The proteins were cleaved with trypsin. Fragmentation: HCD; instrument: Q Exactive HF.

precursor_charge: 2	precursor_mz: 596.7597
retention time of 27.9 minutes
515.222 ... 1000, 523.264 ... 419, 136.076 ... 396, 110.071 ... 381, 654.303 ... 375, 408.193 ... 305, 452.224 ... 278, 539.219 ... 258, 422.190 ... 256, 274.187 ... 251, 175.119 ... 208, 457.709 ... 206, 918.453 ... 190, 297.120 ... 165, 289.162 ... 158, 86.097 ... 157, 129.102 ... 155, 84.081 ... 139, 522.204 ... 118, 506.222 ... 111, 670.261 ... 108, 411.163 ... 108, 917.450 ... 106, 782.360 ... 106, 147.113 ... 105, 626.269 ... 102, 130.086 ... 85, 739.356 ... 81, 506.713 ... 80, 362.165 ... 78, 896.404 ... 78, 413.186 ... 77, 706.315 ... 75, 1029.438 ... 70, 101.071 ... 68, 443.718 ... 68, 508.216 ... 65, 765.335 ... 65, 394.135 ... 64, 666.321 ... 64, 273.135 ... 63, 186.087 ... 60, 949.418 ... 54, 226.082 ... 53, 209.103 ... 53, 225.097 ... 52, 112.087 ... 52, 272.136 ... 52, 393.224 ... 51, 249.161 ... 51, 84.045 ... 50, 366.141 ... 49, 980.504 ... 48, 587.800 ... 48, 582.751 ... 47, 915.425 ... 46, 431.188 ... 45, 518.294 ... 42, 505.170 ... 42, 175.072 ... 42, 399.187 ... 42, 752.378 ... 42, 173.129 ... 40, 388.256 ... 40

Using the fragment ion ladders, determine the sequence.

Charge 2+ and m/z 596.7597 put the neutral mass of the precursor at 1191.505 Da.

y series read C-terminus first; origin at water plus a proton (19.018):
y1 175.119: +156.101 = R
y2 289.162: +114.043 = N
y3 452.224: +163.062 = Y
y4 523.264: +71.040 = A
y5 654.303: +131.039 = M
y6 782.360: +128.057 = Q
y7 896.404: +114.044 = N
Remainder from the last y ion to MH+: 296.11 = an unresolved gap

b series read N-terminus first; origin at a proton (1.007):
b ion 297.120: +296.113 = an unresolved gap
b ion 411.163: +114.043 = N
b ion 539.219: +128.056 = Q
b ion 670.261: +131.042 = M

Combined: <gap 296.113>NQMAYNR. These steps give only the mass of each gap.

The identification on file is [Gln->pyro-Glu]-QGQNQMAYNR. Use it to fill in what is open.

296.113 = [Gln->pyro-Glu]-QGQ (calculated 296.112)
The whole peptide comes to 1191.509 Da, against 1191.505 measured.

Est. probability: 99%
Assigned peaks: {"y4": 523.264, "imm Y": 136.076, "y5": 654.303, "y3": 452.224, "b5": 539.219, "y1": 175.119, "b3": 297.120, "y2": 289.162, "b6": 670.261, "b4": 411.163, "y6": 782.360, "y7": 896.404, "imm Q": 101.071, "y6-NH3": 765.335, "b4-NH3": 394.135, "imm R-NH3": 112.087, "y2-NH3": 272.136, "a1": 84.045}